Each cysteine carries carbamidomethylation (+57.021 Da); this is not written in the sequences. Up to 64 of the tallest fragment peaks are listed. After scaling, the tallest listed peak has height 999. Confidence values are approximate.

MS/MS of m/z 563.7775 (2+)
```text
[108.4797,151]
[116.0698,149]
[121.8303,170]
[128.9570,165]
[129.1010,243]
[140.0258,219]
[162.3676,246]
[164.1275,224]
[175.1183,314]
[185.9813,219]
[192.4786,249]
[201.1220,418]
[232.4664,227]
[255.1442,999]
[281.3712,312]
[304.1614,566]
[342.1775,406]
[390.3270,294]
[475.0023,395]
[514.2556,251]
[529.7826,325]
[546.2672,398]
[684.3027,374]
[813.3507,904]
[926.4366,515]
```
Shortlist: {"VTIEGHADER": "99%"}
Intensity explained: 35%
Bond coverage: 5 of 9
Source protein: Peptidoglycan-associated lipoprotein (pal, Q9KR12)
Ions assigned: 813.3507 y7 | 304.1614 y2 | 926.4366 y8 | 201.1220 b2 | 684.3027 y6 | 175.1183 y1

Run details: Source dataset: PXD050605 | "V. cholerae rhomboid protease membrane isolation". Origin (species): Vibrio cholerae O1 biovar El Tor str. N16961. Membrane fractions of Vibrio cholerae wild type, a glpG deletion mutant and an rssP insertion mutant were compared by label-free proteomics. The aim was to find proteins that need the rhomboid proteases GlpG or RssP for membrane localization. Experimental condition: strain: N16961; material: membrane fraction; fraction: gel band 10. Proteolysis: trypsin. These spectra were measured on Orbitrap Fusion Lumos.